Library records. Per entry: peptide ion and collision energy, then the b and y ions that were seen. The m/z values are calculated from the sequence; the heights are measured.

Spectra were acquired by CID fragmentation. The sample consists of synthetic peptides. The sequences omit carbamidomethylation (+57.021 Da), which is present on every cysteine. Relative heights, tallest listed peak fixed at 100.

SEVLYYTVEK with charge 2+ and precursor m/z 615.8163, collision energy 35
217.082 32 b2
276.155 10 y2
316.150 52 b3
375.224 19 y3
401.703 11 y6(2+)
429.234 32 b4
458.245 9 y7(2+)
476.271 29 y4
507.779 22 y8(2+)
572.300 14 y9(2+)
592.298 62 b5
639.335 71 y5
755.361 18 b6
802.398 100 y6
856.409 15 b7
915.482 67 y7
955.477 8 b8
1014.551 49 y8
1084.520 15 b9

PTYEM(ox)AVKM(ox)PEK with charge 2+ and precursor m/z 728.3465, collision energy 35
276.155 5 y2
362.171 5 b3
373.208 93 y3
374.207 11 y6(2+)
409.726 1 y7(2+)
483.243 15 y8(2+)
491.214 37 b4
520.244 44 y4
542.246 6 b9(2+)
547.765 2 y9(2+)
590.772 4 b10(2+)
629.296 100 y10(2+)
638.249 17 b5
648.339 95 y5
655.294 48 b11(2+)
679.820 54 y11(2+)
709.286 40 b6
747.407 26 y6
808.355 67 b7
818.444 37 y7
936.450 33 b8
965.479 30 y8
1083.485 38 b9
1094.522 21 y9
1180.538 1 b10
1257.585 10 y10
1309.580 10 b11

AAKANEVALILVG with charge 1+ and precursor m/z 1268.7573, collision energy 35
684.367 4 b7
755.405 3 b8
868.489 9 b9
981.573 44 b10
1094.657 38 b11
1193.725 100 b12

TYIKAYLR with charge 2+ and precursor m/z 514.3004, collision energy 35
175.119 26 y1
265.118 36 b2
288.203 8 y2
325.703 5 y5(2+)
378.202 5 b3
382.245 31 y6(2+)
451.266 15 y3
463.777 13 y7(2+)
506.297 100 b4
522.303 49 y4
577.334 5 b5
650.398 67 y5
763.482 46 y6
853.482 8 b7

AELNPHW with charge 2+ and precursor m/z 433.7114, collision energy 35
201.087 56 b2
205.097 3 y1
314.171 17 b3
333.672 7 y5(2+)
342.156 15 y2
398.193 3 y6(2+)
428.214 1 b4
439.209 14 y3
553.252 28 y4
662.326 3 b6
666.336 100 y5
795.378 1 y6

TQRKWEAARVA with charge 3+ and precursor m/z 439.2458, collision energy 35
173.116 1 y3(2+)
189.123 1 y2
230.114 4 b2
244.153 2 y5(2+)
257.658 3 b4(2+)
308.674 16 y6(2+)
345.224 6 y3
350.698 39 b5(2+)
386.215 8 b3
401.714 15 y7(2+)
415.219 87 b6(2+)
416.262 54 y4
450.738 5 b7(2+)
465.761 4 y8(2+)
486.257 9 b8(2+)
487.299 100 y5
514.310 38 b4
543.812 30 y9(2+)
564.307 6 b9(2+)
607.841 19 y10(2+)
613.841 6 b10(2+)
616.341 58 y6
700.389 4 b5
802.421 8 y7